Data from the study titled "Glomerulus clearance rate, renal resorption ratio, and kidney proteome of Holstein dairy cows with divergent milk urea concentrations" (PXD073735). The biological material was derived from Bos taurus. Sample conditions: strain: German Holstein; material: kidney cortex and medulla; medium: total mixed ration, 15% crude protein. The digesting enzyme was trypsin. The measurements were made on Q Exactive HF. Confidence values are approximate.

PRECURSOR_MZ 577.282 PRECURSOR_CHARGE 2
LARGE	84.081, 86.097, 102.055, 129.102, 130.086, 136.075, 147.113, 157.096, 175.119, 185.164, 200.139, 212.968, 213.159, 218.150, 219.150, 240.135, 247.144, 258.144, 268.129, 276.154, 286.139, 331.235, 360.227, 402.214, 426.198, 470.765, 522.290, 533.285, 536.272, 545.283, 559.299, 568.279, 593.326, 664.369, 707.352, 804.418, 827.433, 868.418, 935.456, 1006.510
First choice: [Formyl]-KEGM[Oxidation]AAFVEK
Match probability: 0.90
Elemental formula: C50H80N12O17S
Monoisotopic mass: 1152.5485 Da
Bonds covered: 7 of 9
Measured neutral mass: 1152.549 Da
Order taken from the database: G3-M4, F7-V8
Identified fragments:
m/z 84.081: K-NH3 immonium
m/z 102.055: E immonium
m/z 129.102: a1
m/z 130.086: y1-NH3
m/z 147.113: y1
m/z 157.096: b1
m/z 219.150: int(FV-CO)
m/z 247.144: int(FV)
m/z 258.144: a2
m/z 268.129: b2-H2O
m/z 276.154: y2
m/z 286.139: b2
m/z 426.198: y8-NH3++
m/z 522.290: y4
m/z 545.283: precursor-CH4SO++
m/z 568.279: precursor-H2O++
m/z 593.326: y5
m/z 664.369: y6
m/z 804.418: y8-CH4SO
m/z 868.418: y8